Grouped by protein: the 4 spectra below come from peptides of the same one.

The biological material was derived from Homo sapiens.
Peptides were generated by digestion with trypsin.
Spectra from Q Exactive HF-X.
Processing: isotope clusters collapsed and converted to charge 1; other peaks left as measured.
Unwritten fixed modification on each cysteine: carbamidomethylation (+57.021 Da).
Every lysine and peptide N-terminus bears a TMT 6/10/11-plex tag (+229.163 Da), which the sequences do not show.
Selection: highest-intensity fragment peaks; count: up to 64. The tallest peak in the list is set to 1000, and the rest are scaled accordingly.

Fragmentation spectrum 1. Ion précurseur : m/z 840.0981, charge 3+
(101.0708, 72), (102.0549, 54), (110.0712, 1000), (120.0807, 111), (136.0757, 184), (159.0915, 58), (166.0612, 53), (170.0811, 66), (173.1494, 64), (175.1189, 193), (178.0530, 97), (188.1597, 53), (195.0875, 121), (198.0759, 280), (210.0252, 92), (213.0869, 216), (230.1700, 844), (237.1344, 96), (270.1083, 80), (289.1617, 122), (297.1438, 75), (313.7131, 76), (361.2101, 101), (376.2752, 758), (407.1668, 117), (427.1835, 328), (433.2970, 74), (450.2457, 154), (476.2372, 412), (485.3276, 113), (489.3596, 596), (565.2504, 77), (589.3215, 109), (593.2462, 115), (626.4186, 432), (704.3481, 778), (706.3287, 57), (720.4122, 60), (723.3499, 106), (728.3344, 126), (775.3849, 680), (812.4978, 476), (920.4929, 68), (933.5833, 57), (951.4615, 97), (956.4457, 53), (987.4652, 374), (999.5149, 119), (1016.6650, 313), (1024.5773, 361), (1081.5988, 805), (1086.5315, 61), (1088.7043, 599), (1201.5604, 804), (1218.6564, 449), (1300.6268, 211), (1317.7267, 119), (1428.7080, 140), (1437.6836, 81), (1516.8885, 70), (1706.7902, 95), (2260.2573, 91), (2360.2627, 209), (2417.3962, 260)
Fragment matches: y1 376.2752 | y2 489.3596 | y3 626.4186 | y3^2 313.7131 | y4 812.4978 | y6 1024.5773 | y7 1081.5988 | y8 1218.6564 | y9 1317.7267 | b1 361.2101 | b2 476.2372 | b3 589.3215 | b4 704.3481 | b5 775.3849 | b7 987.4652 | b8 1086.5315 | b9 1201.5604 | b10 1300.6268 | b11 1437.6836 | b14 1706.7902 | internal-HG 195.0875 | internal-PD 213.0869 | internal-VH 237.1344 | internal-GPD 270.1083 | internal-HGPD 407.1668 | internal-PDVD 427.1835 | H immonium 110.0712 | W immonium 159.0915 | whole tag 230.1700
Call: MDIDAPDVDVHGPDWHLK 99%

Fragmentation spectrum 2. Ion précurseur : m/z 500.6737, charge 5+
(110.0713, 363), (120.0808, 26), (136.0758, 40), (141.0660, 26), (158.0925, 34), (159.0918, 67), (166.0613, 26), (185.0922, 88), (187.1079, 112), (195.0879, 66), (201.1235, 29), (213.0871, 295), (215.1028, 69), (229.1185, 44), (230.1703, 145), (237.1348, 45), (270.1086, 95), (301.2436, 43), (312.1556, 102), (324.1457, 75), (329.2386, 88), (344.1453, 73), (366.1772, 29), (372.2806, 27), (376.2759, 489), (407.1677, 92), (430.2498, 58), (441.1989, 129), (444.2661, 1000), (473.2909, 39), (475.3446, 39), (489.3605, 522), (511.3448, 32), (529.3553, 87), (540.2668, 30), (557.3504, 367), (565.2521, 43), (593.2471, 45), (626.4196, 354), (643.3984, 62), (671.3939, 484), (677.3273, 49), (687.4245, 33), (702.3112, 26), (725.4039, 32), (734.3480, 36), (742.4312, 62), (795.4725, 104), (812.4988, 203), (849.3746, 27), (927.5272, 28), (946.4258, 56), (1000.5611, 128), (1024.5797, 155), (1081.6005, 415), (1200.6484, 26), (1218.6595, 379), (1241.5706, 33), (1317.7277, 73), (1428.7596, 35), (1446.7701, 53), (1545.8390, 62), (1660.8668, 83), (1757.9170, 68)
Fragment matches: y1 376.2759 | y2 489.3605 | y3 626.4196 | y4 812.4988 | y5 927.5272 | y6 1024.5797 | y7 1081.6005 | y8 1218.6595 | y9 1317.7277 | y10 1446.7701 | y11 1545.8390 | y12 1660.8668 | y13 1757.9170 | b1 329.2386 | b2 444.2661 | b3 557.3504 | b4 671.3939 | b5 742.4312 | y4-NH3 795.4725 | y8-H2O 1200.6484 | y10-H2O 1428.7596 | b5-NH3 725.4039 | a1 301.2436 | a3 529.3553 | a4 643.3984 | internal-PD-CO 185.0922 | internal-DV-CO 187.1079 | internal-HG 195.0879 | internal-DI-CO 201.1235 | internal-PD 213.0871 | internal-DV 215.1028 | internal-DI 229.1185 | internal-VH 237.1348 | internal-GPD 270.1086 | internal-PDV 312.1556 | internal-WH 324.1457 | internal-DVE 344.1453 | internal-EVH 366.1772 | internal-HGPD 407.1677 | internal-PDVE 441.1989 | internal-PDVEV 540.2668 | internal-PDVEVH 677.3273 | H immonium 110.0713 | W immonium 159.0918 | whole tag 230.1703
Call: VDINAPDVEVHGPDWHLK 99%

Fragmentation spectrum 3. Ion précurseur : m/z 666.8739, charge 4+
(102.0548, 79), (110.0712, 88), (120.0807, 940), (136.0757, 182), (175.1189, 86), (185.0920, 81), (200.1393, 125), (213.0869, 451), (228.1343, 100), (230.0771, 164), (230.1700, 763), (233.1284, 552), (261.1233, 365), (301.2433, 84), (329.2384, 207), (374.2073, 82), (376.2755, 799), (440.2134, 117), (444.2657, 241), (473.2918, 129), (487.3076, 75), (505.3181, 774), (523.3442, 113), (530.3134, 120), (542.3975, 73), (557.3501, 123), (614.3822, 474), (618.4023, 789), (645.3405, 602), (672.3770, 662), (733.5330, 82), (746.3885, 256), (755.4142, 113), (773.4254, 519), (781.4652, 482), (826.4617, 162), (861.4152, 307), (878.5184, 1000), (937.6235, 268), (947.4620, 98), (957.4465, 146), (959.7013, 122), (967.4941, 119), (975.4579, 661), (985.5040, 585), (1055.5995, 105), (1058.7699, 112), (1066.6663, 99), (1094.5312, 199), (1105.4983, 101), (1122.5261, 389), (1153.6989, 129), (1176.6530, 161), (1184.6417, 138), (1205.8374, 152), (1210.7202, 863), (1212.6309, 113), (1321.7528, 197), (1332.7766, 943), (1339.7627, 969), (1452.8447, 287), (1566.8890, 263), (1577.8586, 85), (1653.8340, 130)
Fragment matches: y1 376.2755 | y2 523.3442 | y4 937.6235 | y5 1066.6663 | y6 1153.6989 | y7 1210.7202 | y8 1339.7627 | y9 1452.8447 | y10 1566.8890 | b1 329.2384 | b2 444.2657 | b3 557.3501 | b4 672.3770 | b5 773.4254 | b7 985.5040 | b9 1212.6309 | y8-H2O 1321.7528 | b5-H2O 755.4142 | b7-H2O 967.4941 | a1 301.2433 | a9 1184.6417 | internal-PDIN 440.2134 | E immonium 102.0548 | F immonium 120.0807 | whole tag 230.1700
Call: VDIDTPDINIEGSEGKFK 99%

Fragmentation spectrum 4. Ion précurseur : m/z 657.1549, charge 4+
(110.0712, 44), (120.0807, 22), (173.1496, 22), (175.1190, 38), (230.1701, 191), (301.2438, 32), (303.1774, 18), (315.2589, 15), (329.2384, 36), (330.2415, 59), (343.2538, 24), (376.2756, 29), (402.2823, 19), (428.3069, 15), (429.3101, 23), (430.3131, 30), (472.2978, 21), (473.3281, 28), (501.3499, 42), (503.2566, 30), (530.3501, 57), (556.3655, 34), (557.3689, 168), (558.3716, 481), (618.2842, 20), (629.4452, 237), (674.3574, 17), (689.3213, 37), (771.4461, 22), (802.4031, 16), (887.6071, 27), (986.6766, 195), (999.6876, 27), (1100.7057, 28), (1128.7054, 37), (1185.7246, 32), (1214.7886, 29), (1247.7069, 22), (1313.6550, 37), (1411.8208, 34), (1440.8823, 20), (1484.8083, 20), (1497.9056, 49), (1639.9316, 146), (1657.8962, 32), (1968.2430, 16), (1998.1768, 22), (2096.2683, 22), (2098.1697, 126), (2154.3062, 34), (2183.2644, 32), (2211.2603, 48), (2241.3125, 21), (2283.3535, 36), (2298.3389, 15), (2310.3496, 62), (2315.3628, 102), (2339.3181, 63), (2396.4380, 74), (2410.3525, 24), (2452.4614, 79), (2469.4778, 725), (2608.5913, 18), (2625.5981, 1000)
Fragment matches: y1 376.2756 | y2 473.3281 | y3 530.3501 | y4 887.6071 | y5 986.6766 | y7 1214.7886 | y9 1440.8823 | y10 1497.9056 | y12 1968.2430 | y14 2154.3062 | y15 2283.3535 | b1 343.2538 | b2 472.2978 | b5 771.4461 | b6 1128.7054 | b7 1185.7246 | b9 1411.8208 | b11 1639.9316 | b13 2096.2683 | a1 315.2589 | a6 1100.7057 | parent 2625.5981 | whole tag 230.1701
Call: LEGELKGPELDVKGPK 99%

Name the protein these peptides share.
Neuroblast differentiation-associated protein AHNAK (AHNAK, Q09666).